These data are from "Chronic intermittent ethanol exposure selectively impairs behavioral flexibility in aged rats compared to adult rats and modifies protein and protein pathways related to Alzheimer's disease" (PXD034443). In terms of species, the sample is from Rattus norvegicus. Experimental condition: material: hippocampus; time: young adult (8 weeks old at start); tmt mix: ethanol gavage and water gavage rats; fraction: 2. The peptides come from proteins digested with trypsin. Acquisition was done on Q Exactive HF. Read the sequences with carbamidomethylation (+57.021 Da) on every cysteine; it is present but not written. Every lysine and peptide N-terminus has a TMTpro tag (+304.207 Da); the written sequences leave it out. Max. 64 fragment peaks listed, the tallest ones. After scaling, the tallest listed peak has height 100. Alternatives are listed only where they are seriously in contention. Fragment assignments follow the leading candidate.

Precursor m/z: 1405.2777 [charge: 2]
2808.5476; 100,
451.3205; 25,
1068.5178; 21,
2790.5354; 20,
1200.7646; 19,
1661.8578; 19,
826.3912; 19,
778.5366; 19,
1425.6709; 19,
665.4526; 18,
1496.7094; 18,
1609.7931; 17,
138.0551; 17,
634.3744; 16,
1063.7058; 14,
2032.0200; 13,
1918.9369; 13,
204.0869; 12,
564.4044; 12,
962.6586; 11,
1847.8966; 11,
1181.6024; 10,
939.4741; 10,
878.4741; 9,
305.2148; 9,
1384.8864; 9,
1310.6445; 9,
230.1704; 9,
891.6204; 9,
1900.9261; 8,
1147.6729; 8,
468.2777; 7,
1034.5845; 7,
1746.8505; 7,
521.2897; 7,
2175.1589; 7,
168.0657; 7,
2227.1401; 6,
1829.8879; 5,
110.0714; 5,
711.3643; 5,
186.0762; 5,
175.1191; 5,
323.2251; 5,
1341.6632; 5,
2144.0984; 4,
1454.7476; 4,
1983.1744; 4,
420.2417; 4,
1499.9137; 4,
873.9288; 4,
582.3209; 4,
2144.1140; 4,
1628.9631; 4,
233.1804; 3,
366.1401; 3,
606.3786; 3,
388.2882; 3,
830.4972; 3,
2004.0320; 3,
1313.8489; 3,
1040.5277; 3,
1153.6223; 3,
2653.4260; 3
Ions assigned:
y1 +K 451.3205
y2 +L 564.4044
y3 +T 665.4526
y4 +L 778.5366
y5 +I 891.6204
y6 +A 962.6586
y7 +T 1063.7058
y8 +H 1200.7646
y9 +I 1313.8489
y10 +A 1384.8864
y11 +D 1499.9137
y12 +E 1628.9631
b1 +Y 468.2777
b2 +N 582.3209
b3 +E 711.3643
b4 +D 826.3912
b5 +L 939.4741
b6 +E 1068.5178
b7 +L 1181.6024
b8 +E 1310.6445
b9 +D 1425.6709
b10 +A 1496.7094
b11 +I 1609.7931
b12 +H 1746.8505
b12++ 873.9288
b13 +T 1847.8966
b14 +A 1918.9369
b15 +I 2032.0200
b13-H2O 1829.8879
b14-H2O 1900.9261
a6 1040.5277
a15 2004.0320
imm(H) 110.0714
whole tag 305.2148
Candidates:
1) YNEDLELEDAIHTAILTLK | secure
Molecular formula: C114[13C]14H207N25[15N]4O40
Precursor mass error: +0.1 ppm
Intensity explained: 55%
From protein: Proteasome subunit alpha type-2 (Psma2, P17220)
Location: 178-196
Protein's organism: Rattus norvegicus
Measured neutral mass: 2808.541 Da
Order not shown by the fragments: none